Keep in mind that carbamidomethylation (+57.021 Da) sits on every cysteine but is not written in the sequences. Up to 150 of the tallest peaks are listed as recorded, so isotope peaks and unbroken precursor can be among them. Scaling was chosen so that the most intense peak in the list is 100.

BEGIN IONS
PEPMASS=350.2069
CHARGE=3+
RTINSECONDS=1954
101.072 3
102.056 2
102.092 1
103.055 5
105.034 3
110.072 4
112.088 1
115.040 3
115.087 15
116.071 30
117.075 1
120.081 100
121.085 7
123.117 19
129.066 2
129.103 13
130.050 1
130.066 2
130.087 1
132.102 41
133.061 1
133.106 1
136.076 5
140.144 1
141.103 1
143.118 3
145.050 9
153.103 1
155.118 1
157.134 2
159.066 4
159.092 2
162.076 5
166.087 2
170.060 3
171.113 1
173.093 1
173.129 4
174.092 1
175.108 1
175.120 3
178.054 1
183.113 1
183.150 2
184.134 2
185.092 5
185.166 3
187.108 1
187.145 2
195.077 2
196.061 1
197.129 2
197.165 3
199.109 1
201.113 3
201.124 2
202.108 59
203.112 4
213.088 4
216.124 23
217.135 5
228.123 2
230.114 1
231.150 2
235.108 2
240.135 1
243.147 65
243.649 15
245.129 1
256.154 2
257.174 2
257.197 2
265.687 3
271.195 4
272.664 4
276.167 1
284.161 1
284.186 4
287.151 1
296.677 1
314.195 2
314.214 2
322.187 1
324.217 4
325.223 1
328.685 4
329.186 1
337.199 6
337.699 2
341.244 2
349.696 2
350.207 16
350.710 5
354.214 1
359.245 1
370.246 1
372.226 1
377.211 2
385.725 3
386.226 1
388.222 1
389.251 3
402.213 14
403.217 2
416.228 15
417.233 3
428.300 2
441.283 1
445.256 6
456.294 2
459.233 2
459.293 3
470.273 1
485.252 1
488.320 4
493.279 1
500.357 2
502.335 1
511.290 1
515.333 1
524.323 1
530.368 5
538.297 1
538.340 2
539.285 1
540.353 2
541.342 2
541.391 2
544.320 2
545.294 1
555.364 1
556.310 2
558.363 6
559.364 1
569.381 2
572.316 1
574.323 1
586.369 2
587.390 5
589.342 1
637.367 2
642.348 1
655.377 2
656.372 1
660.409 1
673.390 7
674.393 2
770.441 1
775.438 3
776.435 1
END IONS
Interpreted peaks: 132.10 [y1 +L] | 257.20 [b2 +KK] | 129.10 [b2²⁺] | 459.29 [b4 +TT] | 558.36 [b5 +V] | 673.39 [b6 +D] | 337.20 [b6²⁺] | 770.44 [b7 +P] | 385.73 [b7²⁺] | 171.11 [b3-NH3²⁺] | 441.28 [b4-H2O] | 540.35 [b5-H2O] | 541.34 [b5-NH3] | 655.38 [b6-H2O] | 328.69 [b6-NH3²⁺] | 377.21 [b7-NH3²⁺] | 530.37 [a5] | 350.21 [parent³⁺] | 120.08 [imm(F)] | 121.09 [imm(F)+i] | 133.11 [y1+i] | 329.19 [b6-NH3²⁺+i] | 337.70 [b6²⁺+i] | 386.23 [b7²⁺+i] | 559.36 [b5+i] | 674.39 [b6+i]
Top candidate: KKTTVDPFL
Certainty: secure
Theoretical neutral mass: 1047.5964 Da; Precursor error: +2.3 ppm; Cleavages seen: 6 of 8; Stretches of unproven order: none

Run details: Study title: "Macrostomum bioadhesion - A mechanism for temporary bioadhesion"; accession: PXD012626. Material from Macrostomum lignano was analysed. Experimental condition: strain: DV1; material: tail tissue; extract: deglycosylated. The peptides result from digestion with Lys-N. Data were collected with HCD fragmentation on Q Exactive.